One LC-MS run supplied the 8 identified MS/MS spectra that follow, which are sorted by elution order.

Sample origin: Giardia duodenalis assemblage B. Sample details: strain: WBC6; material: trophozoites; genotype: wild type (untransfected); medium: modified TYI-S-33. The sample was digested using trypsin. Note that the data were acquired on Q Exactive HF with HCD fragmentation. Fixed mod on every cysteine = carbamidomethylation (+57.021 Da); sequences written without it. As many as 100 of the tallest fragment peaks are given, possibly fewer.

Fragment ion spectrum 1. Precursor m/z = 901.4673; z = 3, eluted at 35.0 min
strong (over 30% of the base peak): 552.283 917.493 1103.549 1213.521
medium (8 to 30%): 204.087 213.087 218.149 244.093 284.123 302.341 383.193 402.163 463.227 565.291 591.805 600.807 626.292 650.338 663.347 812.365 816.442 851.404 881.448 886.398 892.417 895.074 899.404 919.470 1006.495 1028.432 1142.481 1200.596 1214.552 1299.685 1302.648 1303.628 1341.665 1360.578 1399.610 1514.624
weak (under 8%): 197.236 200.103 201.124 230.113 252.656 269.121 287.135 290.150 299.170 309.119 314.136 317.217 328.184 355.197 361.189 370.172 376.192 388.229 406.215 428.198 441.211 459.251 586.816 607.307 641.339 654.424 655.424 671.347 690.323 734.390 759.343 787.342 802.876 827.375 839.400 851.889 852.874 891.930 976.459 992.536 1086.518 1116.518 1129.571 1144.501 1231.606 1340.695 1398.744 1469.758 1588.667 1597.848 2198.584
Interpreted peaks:
m/z 218.149: y2 +AK
m/z 317.217: y3 +V
m/z 663.347: y6 +SCV
m/z 734.390: y7 +A
m/z 919.470: y9 +GQ
m/z 1006.495: y10 +S
m/z 1103.549: y11 +P
m/z 552.283: y11²⁺
m/z 1231.606: y12 +Q
m/z 1302.648: y13 +A
m/z 816.442: b8
m/z 917.493: b9 +T
m/z 459.251: b9²⁺
m/z 1129.571: b11 +PD
m/z 565.291: b11²⁺
m/z 1200.596: b12 +A
m/z 600.807: b12²⁺
m/z 1299.685: b13 +V
m/z 650.338: b13²⁺
m/z 1398.744: b14 +V
m/z 1469.758: b15 +A
m/z 1597.848: b16 +Q
m/z 201.124: y2-NH3
m/z 1086.518: y11-NH3
m/z 607.307: y12-H2O²⁺
m/z 591.805: b12-H2O²⁺
m/z 641.339: b13-H2O²⁺
m/z 200.103: int(AQ)
m/z 213.087: int(PD)
m/z 269.121: int(QAS-H2O)
m/z 284.123: int(PDA)
m/z 287.135: int(QAS)
m/z 299.170: int(VAQ)
m/z 314.136: int(TPD)
m/z 370.172: int(QPSG)
m/z 383.193: int(PDAV)
m/z 441.211: int(PSGQA)
ID: KLDTSASLTPDAVVAQPSGQASCVVAK picked at isotope +2 (0.99)
Backbone bonds with an ion: 14 of 26
Measured neutral mass: 2701.380 Da (M+2 peak)

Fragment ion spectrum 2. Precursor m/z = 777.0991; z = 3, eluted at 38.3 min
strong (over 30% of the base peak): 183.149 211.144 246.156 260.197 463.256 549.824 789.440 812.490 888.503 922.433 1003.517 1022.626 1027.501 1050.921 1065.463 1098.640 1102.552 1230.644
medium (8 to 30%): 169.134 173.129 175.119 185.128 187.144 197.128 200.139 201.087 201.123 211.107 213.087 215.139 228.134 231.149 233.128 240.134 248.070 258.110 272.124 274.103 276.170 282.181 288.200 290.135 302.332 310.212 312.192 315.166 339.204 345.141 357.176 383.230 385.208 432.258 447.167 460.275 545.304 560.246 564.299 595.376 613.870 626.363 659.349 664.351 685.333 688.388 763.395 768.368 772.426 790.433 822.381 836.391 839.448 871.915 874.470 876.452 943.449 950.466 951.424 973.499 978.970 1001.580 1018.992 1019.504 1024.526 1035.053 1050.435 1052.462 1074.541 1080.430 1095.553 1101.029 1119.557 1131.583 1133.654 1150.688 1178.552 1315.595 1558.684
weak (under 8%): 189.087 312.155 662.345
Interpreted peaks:
m/z 260.197: y2 +LK
m/z 460.275: y4 +AE
m/z 688.388: y6 +EV
m/z 789.440: y7 +T
m/z 888.503: y8 +V
m/z 1001.580: y9 +I
m/z 1098.640: y10 +P
m/z 549.824: y10²⁺
m/z 613.870: y11²⁺ +K
m/z 228.134: b2 +VQ
m/z 357.176: b3 +E
m/z 626.363: b5 +LR
m/z 1102.552: b9
m/z 1230.644: b10 +K
m/z 664.351: b11²⁺ +P
m/z 1035.053: b18²⁺
m/z 211.107: b2-NH3
m/z 200.139: a2
m/z 310.212: int(PIV)
ID: VQELRPSYEKPIVTEVAELK picked at isotope +1 (0.99)
Backbone bonds with an ion: 11 of 19
Measured neutral mass: 2328.275 Da (M+1 peak)

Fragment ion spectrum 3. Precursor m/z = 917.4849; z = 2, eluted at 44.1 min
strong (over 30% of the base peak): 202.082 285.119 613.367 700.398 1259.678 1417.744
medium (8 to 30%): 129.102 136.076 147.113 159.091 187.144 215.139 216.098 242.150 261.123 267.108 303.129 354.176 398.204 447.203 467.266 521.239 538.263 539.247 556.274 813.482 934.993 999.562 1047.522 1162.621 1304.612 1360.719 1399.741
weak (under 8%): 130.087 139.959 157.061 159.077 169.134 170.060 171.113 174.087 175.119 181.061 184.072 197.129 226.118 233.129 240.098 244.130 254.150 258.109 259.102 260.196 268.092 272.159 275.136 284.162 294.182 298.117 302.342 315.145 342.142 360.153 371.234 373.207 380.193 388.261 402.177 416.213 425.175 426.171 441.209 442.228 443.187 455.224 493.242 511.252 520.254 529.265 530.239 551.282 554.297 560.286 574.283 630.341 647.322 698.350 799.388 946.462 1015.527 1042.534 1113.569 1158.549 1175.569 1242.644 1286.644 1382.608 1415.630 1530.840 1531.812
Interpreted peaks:
m/z 147.113: y1 +K
m/z 260.196: y2 +I
m/z 613.367: y5 +PQQ
m/z 700.398: y6 +S
m/z 813.482: y7 +L
m/z 999.562: y8 +W
m/z 1162.621: y9 +Y
m/z 1259.678: y10 +P
m/z 630.341: y10²⁺
m/z 1360.719: y11 +T
m/z 1417.744: y12 +G
m/z 1530.840: y13 +I
m/z 202.082: b2 +NS
m/z 303.129: b3 +T
m/z 416.213: b4 +I
m/z 574.283: b6 +GT
m/z 129.102: y1-H2O
m/z 130.087: y1-NH3
m/z 1242.644: y10-NH3
m/z 1399.741: y12-H2O
m/z 184.072: b2-H2O
m/z 285.119: b3-H2O
m/z 398.204: b4-H2O
m/z 455.224: b5-H2O
m/z 556.274: b6-H2O
m/z 174.087: a2
m/z 275.136: a3
m/z 159.077: int(GT)
m/z 171.113: int(IG)
m/z 187.144: int(TI-CO)
m/z 197.129: int(TI-H2O)
m/z 215.139: int(TI)
m/z 226.118: int(PQ)
m/z 233.129: int(PY-CO)
m/z 242.150: int(QI)
m/z 254.150: int(TIG-H2O)
m/z 261.123: int(PY)
m/z 272.159: int(TIG)
m/z 354.176: int(PQQ)
m/z 373.207: int(TIGT)
m/z 441.209: int(SPQQ)
m/z 447.203: int(PYW)
m/z 560.286: int(PYWL)
m/z 647.322: int(PYWLS)
m/z 136.076: immonium Y
m/z 159.091: immonium W
ID: NSTIGTPYWLSPQQIK picked at isotope +1 (0.99)
Backbone bonds with an ion: 12 of 15
Measured neutral mass: 1832.955 Da (M+1 peak)

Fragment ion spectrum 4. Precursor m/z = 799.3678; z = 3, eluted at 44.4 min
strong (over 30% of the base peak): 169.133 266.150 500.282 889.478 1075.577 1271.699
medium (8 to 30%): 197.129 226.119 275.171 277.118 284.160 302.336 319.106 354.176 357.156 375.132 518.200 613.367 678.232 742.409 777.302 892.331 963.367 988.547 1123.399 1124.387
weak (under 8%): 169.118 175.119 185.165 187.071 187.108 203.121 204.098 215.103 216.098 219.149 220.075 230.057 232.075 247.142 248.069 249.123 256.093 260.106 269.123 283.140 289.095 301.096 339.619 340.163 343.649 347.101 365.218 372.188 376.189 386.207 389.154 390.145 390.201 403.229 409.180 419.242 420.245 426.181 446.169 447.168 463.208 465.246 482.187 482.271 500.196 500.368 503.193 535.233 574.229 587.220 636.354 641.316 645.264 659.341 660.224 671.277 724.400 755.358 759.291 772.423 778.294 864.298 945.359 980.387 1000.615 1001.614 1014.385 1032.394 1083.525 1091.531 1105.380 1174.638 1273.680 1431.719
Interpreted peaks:
m/z 275.171: y3 +GAK
m/z 403.229: y4 +Q
m/z 500.282: y5 +P
m/z 613.367: y6 +L
m/z 742.409: y7 +E
m/z 889.478: y8 +F
m/z 988.547: y9 +V
m/z 1075.577: y10 +S
m/z 1174.638: y11 +V
m/z 1271.699: y12 +P
m/z 636.354: y12²⁺
m/z 1431.719: y13 +C
m/z 248.069: b2 +CS
m/z 319.106: b3 +A
m/z 390.145: b4 +A
m/z 447.168: b5 +G
m/z 518.200: b6 +A
m/z 678.232: b7 +C
m/z 777.302: b8 +V
m/z 892.331: b9 +D
m/z 963.367: b10 +A
m/z 1123.399: b11 +C
m/z 386.207: y4-NH3
m/z 724.400: y7-H2O
m/z 230.057: b2-H2O
m/z 301.096: b3-H2O
m/z 500.196: b6-H2O
m/z 660.224: b7-H2O
m/z 759.291: b8-H2O
m/z 945.359: b10-H2O
m/z 1105.380: b11-H2O
m/z 220.075: a2
m/z 169.133: int(PV-CO)
m/z 187.071: int(DA)
m/z 187.108: int(VS)
m/z 197.129: int(PV)
m/z 215.103: int(VD)
m/z 219.149: int(VF-CO)
m/z 226.119: int(PQ)
m/z 232.075: int(AC)
m/z 247.142: int(VF)
m/z 249.123: int(FE-CO)
m/z 260.106: int(CV)
m/z 266.150: int(PVS-H2O)
m/z 277.118: int(FE)
m/z 283.140: int(PQG)
m/z 284.160: int(PVS)
m/z 289.095: int(GAC)
m/z 347.101: int(DAC)
m/z 354.176: int(PQGA)
m/z 375.132: int(CVD)
m/z 376.189: int(VFE)
m/z 390.201: int(FEL)
m/z 446.169: int(ACVD)
m/z 659.341: int(PVSVFE)
ID: CSAAGACVDACPVSVFELPQGAK picked at isotope +2 (0.99)
Backbone bonds with an ion: 19 of 22
Measured neutral mass: 2395.082 Da (M+2 peak)

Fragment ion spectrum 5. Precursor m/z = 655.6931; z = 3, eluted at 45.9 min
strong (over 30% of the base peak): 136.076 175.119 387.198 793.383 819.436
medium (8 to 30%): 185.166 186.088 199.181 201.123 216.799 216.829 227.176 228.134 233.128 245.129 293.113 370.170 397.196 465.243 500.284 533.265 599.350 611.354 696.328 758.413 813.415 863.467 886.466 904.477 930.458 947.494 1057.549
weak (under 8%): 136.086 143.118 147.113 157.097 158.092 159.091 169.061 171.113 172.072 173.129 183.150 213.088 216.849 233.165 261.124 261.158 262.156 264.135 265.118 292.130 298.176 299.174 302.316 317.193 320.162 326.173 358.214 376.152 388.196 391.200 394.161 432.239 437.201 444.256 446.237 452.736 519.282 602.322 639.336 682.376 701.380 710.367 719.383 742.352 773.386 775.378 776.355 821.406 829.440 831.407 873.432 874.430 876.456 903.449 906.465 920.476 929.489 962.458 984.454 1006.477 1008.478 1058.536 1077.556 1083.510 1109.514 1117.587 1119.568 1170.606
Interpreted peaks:
m/z 175.119: y1 +R
m/z 387.198: y3 +PD
m/z 500.284: y4 +I
m/z 599.350: y5 +V
m/z 819.436: y7 +YG
m/z 947.494: y8 +Q
m/z 1117.587: y10 +GI
m/z 227.176: b2 +LL
m/z 519.282: b4 +YE
m/z 904.477: b8
m/z 158.092: y1-NH3
m/z 370.170: y3-NH3
m/z 639.336: y6-NH3
m/z 929.489: y8-H2O
m/z 930.458: y8-NH3
m/z 465.243: y8-H2O²⁺
m/z 602.322: b5-H2O
m/z 701.380: b6-H2O
m/z 829.440: b7-H2O
m/z 886.466: b8-H2O
m/z 199.181: a2
m/z 320.162: int(YGV)
m/z 326.173: int(IPD)
m/z 376.152: int(YET-H2O)
m/z 394.161: int(YET)
m/z 136.076: immonium Y
ID: LLYETVQGIQYGVIPDR picked at isotope +1 (0.90)
Backbone bonds with an ion: 10 of 16
Measured neutral mass: 1964.057 Da (M+1 peak)

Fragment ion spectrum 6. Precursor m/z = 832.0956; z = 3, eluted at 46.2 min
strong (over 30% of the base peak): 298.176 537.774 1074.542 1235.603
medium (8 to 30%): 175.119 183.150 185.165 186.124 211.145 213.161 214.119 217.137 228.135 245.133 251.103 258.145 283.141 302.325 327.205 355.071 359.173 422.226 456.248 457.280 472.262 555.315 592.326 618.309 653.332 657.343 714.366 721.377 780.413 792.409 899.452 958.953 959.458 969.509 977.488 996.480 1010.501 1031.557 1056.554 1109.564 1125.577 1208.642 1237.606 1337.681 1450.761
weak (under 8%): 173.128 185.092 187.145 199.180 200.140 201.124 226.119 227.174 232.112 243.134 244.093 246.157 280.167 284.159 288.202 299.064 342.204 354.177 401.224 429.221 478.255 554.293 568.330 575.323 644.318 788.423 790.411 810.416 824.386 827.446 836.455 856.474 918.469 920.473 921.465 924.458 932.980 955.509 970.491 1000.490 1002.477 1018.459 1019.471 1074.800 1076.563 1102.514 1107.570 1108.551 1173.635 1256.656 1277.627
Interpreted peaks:
m/z 422.226: y4
m/z 592.326: y6 +GI
m/z 721.377: y7 +E
m/z 792.409: y8 +A
m/z 920.473: y9 +Q
m/z 977.488: y10 +G
m/z 1074.542: y11 +P
m/z 537.774: y11²⁺
m/z 1237.606: y12 +Y
m/z 245.133: b2 +MI
m/z 359.173: b3 +N
m/z 472.262: b4 +I
m/z 657.343: b6 +GQ
m/z 714.366: b7 +G
m/z 827.446: b8 +I
m/z 955.509: b9 +Q
m/z 1256.656: b12 +STL
m/z 810.416: b8-NH3
m/z 1125.577: b11-H2O
m/z 217.137: a2
m/z 283.141: int(PGQ)
m/z 354.177: int(PGQA)
ID: MINIGQGIQSTLYPGQAEGITSSK picked at isotope +1 (0.99)
Backbone bonds with an ion: 15 of 23
Measured neutral mass: 2493.265 Da (M+1 peak)

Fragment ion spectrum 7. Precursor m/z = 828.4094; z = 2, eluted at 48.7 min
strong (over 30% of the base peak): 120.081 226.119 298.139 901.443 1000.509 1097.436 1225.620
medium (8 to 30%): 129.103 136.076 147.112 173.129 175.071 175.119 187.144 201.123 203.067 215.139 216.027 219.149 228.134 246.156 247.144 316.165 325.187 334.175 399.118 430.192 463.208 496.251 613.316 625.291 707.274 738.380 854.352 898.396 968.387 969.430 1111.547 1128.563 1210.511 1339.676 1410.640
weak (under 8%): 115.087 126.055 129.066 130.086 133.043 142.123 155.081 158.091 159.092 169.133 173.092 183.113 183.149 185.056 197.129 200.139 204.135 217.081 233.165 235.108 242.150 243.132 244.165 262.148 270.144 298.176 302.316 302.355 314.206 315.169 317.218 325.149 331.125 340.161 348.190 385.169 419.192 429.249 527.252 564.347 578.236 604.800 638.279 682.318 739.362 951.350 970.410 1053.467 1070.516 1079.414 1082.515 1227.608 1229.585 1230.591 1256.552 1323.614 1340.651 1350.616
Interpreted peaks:
m/z 175.119: y1 +R
m/z 262.148: y2 +S
m/z 496.251: y4 +SF
m/z 625.291: y5 +E
m/z 738.380: y6 +L
m/z 901.443: y7 +Y
m/z 1000.509: y8 +V
m/z 1128.563: y9 +Q
m/z 1225.620: y10 +P
m/z 613.316: y10²⁺
m/z 1339.676: y11 +N
m/z 203.067: b2 +DS
m/z 430.192: b4 +LN
m/z 527.252: b5 +P
m/z 158.091: y1-NH3
m/z 1111.547: y9-NH3
m/z 604.800: y10-NH3²⁺
m/z 185.056: b2-H2O
m/z 298.139: b3-H2O
m/z 638.279: b6-NH3
m/z 1229.585: b11-NH3
m/z 175.071: a2
m/z 173.129: int(SL-CO)
m/z 183.113: int(SL-H2O)
m/z 200.139: int(LN-CO)
m/z 201.123: int(SL)
m/z 215.139: int(LE-CO)
m/z 217.081: int(ES)
m/z 226.119: int(PQ)
m/z 228.134: int(LN)
m/z 235.108: int(SF)
m/z 243.132: int(LE)
m/z 315.169: int(SLN)
m/z 325.187: int(LNP)
m/z 340.161: int(NPQ)
m/z 120.081: immonium F
m/z 136.076: immonium Y
m/z 1230.591: b11-NH3 iso1
ID: DSLNPQVYLESFSR picked at isotope +1 (0.99)
Backbone bonds with an ion: 11 of 13
Measured neutral mass: 1654.804 Da (M+1 peak)

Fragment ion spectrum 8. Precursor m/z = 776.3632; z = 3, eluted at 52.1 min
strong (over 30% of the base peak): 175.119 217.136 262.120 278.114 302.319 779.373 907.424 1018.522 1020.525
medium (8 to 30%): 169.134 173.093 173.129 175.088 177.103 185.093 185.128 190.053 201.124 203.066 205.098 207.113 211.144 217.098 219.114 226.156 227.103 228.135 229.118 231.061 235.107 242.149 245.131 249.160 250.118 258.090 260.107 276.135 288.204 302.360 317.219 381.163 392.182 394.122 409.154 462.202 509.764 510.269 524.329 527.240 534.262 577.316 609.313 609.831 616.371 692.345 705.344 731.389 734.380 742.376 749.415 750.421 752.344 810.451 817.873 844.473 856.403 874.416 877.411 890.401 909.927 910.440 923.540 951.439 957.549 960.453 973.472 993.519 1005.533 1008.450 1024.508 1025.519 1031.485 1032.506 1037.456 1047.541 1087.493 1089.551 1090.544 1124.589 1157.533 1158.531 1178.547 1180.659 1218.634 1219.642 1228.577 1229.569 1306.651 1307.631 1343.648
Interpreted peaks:
m/z 175.119: y1 +R
m/z 752.344: y12²⁺
m/z 817.873: y13²⁺ +M
m/z 874.416: y14²⁺ +L
m/z 909.927: y15²⁺ +A
m/z 960.453: y16²⁺ +T
m/z 692.345: b6
m/z 856.403: y7-NH3
m/z 1228.577: y10-H2O
m/z 1229.569: y10-NH3
m/z 951.439: y16-H2O²⁺
ID: YGWTALMWAVCNREPGCVR picked at isotope +1 (0.90)
Backbone bonds with an ion: 6 of 18
Measured neutral mass: 2326.068 Da (M+1 peak)